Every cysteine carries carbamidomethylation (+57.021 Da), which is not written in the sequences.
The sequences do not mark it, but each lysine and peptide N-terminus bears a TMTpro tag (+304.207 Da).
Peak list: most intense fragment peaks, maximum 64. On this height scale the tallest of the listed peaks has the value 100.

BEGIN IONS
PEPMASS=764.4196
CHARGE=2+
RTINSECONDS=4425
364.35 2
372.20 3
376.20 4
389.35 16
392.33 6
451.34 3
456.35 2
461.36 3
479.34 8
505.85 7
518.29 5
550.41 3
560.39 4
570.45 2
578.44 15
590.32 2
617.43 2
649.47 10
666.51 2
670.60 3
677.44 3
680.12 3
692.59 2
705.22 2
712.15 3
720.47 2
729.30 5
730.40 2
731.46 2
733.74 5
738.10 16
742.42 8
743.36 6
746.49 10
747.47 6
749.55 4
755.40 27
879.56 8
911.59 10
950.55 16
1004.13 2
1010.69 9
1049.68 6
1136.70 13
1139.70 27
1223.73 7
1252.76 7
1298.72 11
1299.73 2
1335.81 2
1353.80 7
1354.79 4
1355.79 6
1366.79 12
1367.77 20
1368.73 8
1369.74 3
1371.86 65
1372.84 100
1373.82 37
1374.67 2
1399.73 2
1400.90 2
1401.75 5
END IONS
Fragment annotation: 389.35 y3 +ITR, 518.29 y4 +E, 617.43 y5 +V, 879.56 y7 +DF, 950.55 y8 +A, 1049.68 y9 +V, 1136.70 y10 +S, 392.33 b1 +S, 479.34 b2 +S, 578.44 b3 +V, 649.47 b4 +A, 911.59 b6 +DF, 1010.69 b7 +V, 1139.70 b8 +E, 1252.76 b9 +I, 1353.80 b10 +T, 461.36 b2-H2O, 560.39 b3-H2O, 1335.81 b10-H2O, 364.35 a1, 451.34 a2, 550.41 a3, 746.49 b5-H2O or y6-H2O, 755.40 parent-H2O^2, 1354.79 b10+i
Proposed sequence: SSVADFVEITR
Confidence in the match: 99%
Other possibilities: none found
Theoretical neutral mass: 1526.8265 Da; Mass error: -1.2 ppm; Explained intensity: 37%; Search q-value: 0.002; Protein: Large ribosomal subunit protein uL2 (rplB, A0A5P2DLZ8); Neutral mass: 1526.825 Da; Specificity: one end was not made by the enzyme

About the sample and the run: Origin (species): Streptomyces venezuelae. Cleavage enzyme: trypsin. Acquired on Orbitrap Eclipse with CID. Fragment m/z values are accurate only to about 0.5.